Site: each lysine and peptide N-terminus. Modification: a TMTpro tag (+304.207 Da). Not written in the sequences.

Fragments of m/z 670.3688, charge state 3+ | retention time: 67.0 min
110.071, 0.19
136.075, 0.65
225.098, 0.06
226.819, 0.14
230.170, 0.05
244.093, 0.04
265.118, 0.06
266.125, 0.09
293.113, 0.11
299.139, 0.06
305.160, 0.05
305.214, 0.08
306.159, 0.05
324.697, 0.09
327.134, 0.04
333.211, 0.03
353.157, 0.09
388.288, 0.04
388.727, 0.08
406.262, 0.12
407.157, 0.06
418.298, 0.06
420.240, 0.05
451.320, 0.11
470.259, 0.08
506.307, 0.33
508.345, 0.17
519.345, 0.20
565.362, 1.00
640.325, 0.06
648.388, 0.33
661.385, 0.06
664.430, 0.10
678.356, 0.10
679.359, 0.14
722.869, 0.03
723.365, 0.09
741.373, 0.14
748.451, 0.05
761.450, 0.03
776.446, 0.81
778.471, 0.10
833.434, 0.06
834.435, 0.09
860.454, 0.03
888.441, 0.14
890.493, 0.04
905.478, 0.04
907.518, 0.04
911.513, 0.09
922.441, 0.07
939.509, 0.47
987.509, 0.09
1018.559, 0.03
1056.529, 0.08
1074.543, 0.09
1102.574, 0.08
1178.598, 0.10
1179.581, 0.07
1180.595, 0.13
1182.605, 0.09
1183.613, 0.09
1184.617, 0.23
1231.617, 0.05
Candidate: TLEQYYENVGGK - confident
Molecular formula: C78[13C]14H143N17[15N]4O28; Monoisotopic mass: 2008.0763 Da; Mass error: +4.1 ppm; Protein match: Octaprenyl diphosphate synthase (ispB, Q6MQB9); Position in protein: 250-261
Marked peaks:
110.071, 0.19 n/a
136.075, 0.65 imm(Y)
225.098, 0.06 n/a
226.819, 0.14 n/a
230.170, 0.05 n/a
244.093, 0.04 int. EN
265.118, 0.06 int. YE-CO
266.125, 0.09 n/a
293.113, 0.11 int. YE
299.139, 0.06 int. YY-CO
305.160, 0.05 n/a
305.214, 0.08 tag ion
306.159, 0.05 n/a
324.697, 0.09 n/a
327.134, 0.04 int. YY
333.211, 0.03 n/a
353.157, 0.09 n/a
388.288, 0.04 n/a
388.727, 0.08 n/a
406.262, 0.12 b1+
407.157, 0.06 int. YEN
418.298, 0.06 n/a
420.240, 0.05 n/a
451.320, 0.11 y1+
470.259, 0.08 n/a
506.307, 0.33 n/a
508.345, 0.17 y2+
519.345, 0.20 b2+
565.362, 1.00 y3+
640.325, 0.06 n/a
648.388, 0.33 b3+
661.385, 0.06 n/a
664.430, 0.10 y4+
678.356, 0.10 n/a
679.359, 0.14 n/a
722.869, 0.03 n/a
723.365, 0.09 n/a
741.373, 0.14 n/a
748.451, 0.05 a4+
761.450, 0.03 y5-NH3+
776.446, 0.81 b4+
778.471, 0.10 y5+
833.434, 0.06 n/a
834.435, 0.09 n/a
860.454, 0.03 n/a
888.441, 0.14 n/a
890.493, 0.04 y6-NH3+
905.478, 0.04 n/a
907.518, 0.04 y6+
911.513, 0.09 a5+
922.441, 0.07 n/a
939.509, 0.47 b5+
987.509, 0.09 n/a
1018.559, 0.03 n/a
1056.529, 0.08 n/a
1074.543, 0.09 n/a
1102.574, 0.08 b6+
1178.598, 0.10 n/a
1179.581, 0.07 n/a
1180.595, 0.13 n/a
1182.605, 0.09 n/a
1183.613, 0.09 n/a
1184.617, 0.23 n/a
1231.617, 0.05 b7+

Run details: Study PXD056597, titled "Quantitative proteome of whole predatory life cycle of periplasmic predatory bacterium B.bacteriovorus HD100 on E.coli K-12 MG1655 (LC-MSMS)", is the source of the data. Organism of origin: Bdellovibrio bacteriovorus HD100. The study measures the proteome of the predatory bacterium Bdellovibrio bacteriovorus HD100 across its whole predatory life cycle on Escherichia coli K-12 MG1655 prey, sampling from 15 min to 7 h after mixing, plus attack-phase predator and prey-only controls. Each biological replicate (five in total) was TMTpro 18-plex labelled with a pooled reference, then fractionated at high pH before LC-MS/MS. Sample conditions: strain: HD100 and K-12 MG1655; material: cell pellet; genotype: wild type; medium: Ca/HEPES buffer. Cleavage enzyme: trypsin. For these measurements the instrument was Orbitrap Fusion Lumos.